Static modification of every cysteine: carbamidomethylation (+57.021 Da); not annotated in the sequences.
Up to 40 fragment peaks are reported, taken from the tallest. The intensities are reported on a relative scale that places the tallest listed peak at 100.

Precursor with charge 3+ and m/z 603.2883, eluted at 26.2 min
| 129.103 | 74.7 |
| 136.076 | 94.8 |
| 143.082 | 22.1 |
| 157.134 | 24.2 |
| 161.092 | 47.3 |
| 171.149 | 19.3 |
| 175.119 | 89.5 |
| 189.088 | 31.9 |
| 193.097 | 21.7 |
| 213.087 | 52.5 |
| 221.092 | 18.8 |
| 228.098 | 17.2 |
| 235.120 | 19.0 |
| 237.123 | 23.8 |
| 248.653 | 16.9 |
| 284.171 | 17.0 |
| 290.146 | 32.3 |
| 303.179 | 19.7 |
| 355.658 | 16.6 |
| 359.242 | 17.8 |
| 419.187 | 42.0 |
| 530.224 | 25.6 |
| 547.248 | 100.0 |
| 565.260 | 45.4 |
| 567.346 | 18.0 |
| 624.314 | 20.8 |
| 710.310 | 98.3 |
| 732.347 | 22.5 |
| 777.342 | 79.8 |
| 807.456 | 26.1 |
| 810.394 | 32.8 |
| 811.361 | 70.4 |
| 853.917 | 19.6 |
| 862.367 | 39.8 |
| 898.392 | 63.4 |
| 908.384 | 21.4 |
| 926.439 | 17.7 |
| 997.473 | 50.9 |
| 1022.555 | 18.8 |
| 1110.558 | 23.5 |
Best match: TSGVTDHLAEDDAHALR [99%]
Modified residues: none | Calculated mass: 1806.8497 Da | Intensity explained: 29% | Backbone bonds with an ion: 11 of 16 | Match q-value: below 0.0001 | Taxon: Frankia alni | Observed mass: 1806.843 Da | Order not shown by the fragments: G3-V4, T5-D6, E10-D12, A15-L16
Assignments: 161.092 -> a2 | 175.119 -> y1 | 189.088 -> b2 | 228.098 -> b3-H2O | 248.653 -> y4++ | 284.171 -> y5++ | 359.242 -> y3 | 567.346 -> y5 | 624.314 -> y11++ | 732.347 -> y13++ | 810.394 -> y15++ | 853.917 -> y16++ | 926.439 -> y8 | 997.473 -> y9 | 1110.558 -> y10
Likely also present: SKGYEPDMSTYQEDR, charge 3, m/z 602.59; its peaks: 290.146 -> y2 | 419.187 -> y3 | 547.248 -> y4 | 565.260 -> b5 | 710.310 -> y5 | 777.342 -> b7 | 811.361 -> y6 | 898.392 -> y7 | 908.384 -> b8

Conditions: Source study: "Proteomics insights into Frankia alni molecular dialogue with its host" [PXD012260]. This sample is of Frankia alni ACN14a origin. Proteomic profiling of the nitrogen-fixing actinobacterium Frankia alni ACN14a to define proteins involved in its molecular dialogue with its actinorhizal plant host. Sample conditions: strain: ACN14a. Proteins were subjected to digestion with trypsin. Analysis was carried out on Q Exactive.